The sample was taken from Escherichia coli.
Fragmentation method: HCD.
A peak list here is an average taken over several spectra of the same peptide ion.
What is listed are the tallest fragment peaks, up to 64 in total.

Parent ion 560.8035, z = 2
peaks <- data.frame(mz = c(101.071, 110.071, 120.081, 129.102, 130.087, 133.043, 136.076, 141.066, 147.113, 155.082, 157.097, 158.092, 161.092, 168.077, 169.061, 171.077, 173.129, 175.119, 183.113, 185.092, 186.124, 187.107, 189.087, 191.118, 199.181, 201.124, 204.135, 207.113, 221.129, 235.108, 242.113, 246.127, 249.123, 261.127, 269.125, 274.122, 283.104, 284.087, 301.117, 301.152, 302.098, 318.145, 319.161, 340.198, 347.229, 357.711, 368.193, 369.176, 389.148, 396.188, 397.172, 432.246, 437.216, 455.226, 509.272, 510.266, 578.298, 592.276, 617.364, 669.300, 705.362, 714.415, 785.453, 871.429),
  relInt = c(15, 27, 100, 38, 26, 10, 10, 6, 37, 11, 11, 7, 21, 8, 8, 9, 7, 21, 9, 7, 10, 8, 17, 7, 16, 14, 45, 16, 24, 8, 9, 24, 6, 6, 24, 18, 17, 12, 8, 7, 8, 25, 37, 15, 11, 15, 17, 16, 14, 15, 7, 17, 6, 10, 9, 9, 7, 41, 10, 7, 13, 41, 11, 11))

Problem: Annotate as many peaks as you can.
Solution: 120.08 is F immonium; 129.10 is y1-H2O+; 130.09 is y1-NH3+; 147.11 is y1+; 161.09 is a2+; 171.08 is b2-H2O+; 189.09 is b2+; 269.13 is internal PGN; 301.15 is internal NVS; 318.15 is b3-H2O+; 347.23 is y3+; 357.71 is y7++; 368.19 is internal PGNV; 455.23 is internal PGNVS; 617.36 is y6+; 714.42 is y7+; 785.45 is y8+

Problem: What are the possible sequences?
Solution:
* TSFAPGNVSIK, 99%

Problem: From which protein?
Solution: Acetyl-coenzyme A synthetase (acs, P27550), residues 58 to 68.

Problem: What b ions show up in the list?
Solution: b2.